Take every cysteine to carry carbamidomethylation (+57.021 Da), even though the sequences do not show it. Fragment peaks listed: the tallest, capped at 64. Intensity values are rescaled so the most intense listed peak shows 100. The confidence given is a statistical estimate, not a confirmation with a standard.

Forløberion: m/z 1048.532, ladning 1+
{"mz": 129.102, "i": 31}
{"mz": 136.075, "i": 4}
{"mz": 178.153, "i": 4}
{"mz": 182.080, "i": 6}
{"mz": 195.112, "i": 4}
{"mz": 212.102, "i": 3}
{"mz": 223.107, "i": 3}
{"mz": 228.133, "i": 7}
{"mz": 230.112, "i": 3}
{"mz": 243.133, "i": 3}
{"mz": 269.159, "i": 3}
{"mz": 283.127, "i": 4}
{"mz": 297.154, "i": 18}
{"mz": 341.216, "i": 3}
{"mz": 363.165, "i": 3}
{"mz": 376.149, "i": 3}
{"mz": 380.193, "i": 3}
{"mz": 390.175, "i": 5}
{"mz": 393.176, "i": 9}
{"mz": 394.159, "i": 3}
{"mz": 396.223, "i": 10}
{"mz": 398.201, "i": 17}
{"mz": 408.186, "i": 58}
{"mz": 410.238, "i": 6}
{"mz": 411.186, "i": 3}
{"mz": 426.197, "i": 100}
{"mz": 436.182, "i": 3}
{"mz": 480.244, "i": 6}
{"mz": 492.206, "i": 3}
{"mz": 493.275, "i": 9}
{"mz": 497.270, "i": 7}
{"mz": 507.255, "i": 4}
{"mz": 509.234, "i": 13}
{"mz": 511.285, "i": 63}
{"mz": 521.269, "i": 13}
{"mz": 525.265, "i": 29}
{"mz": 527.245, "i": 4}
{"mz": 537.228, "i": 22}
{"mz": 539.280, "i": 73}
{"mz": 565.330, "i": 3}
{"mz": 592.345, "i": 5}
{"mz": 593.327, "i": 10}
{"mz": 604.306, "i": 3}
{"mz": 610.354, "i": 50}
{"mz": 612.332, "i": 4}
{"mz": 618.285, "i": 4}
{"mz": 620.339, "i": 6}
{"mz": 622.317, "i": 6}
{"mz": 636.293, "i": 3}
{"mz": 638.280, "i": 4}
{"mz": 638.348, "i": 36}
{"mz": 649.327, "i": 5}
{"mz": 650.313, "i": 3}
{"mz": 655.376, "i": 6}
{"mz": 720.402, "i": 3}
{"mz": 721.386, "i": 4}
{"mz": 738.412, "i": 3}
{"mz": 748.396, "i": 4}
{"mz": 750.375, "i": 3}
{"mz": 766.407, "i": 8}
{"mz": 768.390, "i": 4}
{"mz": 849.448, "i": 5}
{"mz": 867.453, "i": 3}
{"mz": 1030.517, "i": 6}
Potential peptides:
* (pyro)-QGKEIVQTY, 0.99
Modifications: cyclisation to pyroglutamate on the N-terminus; Bonds covered: 6 of 8; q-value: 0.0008; Observed mass: 1047.525 Da; Stretches of unproven order: Q1-K3
Annotated peaks: 182.080 = y(1) | 283.127 = y(2) | 411.186 = y(3) | 297.154 = b(3) | 426.197 = b(4) | 539.280 = b(5) | 638.348 = b(6) | 766.407 = b(7) | 867.453 = b(8) | 393.176 = y(3)-H2O | 408.186 = b(4)-H2O | 521.269 = b(5)-H2O | 620.339 = b(6)-H2O | 748.396 = b(7)-H2O | 849.448 = b(8)-H2O | 269.159 = a(3) | 398.201 = a(4) | 511.285 = a(5) | 610.354 = a(6) | 738.412 = a(7) | 1030.517 = prec-H2O | 212.102 = internal QT-H2O | 228.133 = internal VQ | 230.112 = internal QT | 243.133 = internal EI | 341.216 = internal IVQ | 136.075 = imm Y

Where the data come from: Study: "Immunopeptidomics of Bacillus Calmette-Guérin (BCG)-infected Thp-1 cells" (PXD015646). Prep note: protease digestion skipped. MS/MS acquired on Orbitrap Fusion Lumos.